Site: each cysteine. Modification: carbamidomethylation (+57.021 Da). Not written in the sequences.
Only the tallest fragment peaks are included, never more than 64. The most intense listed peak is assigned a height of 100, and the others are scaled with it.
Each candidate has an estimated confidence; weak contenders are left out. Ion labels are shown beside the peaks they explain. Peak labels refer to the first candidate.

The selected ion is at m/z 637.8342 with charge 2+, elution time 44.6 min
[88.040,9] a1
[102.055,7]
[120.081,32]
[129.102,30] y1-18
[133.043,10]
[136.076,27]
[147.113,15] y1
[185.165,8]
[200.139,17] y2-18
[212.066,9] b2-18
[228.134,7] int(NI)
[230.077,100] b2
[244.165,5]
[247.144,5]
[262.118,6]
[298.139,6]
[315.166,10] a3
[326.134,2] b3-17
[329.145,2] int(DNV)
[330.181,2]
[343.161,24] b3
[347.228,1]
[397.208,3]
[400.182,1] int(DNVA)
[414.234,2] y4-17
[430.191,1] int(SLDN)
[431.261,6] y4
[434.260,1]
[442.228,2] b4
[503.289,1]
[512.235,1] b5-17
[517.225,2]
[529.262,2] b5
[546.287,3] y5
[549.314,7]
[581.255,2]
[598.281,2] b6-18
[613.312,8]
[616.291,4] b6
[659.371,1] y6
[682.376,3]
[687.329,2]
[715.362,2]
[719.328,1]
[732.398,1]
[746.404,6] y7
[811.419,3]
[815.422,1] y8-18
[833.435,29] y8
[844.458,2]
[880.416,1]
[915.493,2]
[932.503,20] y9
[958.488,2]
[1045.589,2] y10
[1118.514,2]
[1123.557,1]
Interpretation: DNIVSSLDNVAK (very high)
Modified residues: none | Share of listed intensity explained: 67% | Backbone bonds with an ion: 8 of 11 | Measured neutral mass: 1273.654 Da | Residues whose order the peaks leave open: D1-N2, N9-A11

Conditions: Proteolysis was carried out with trypsin. The mass spectrometer used for acquisition was Q Exactive HF.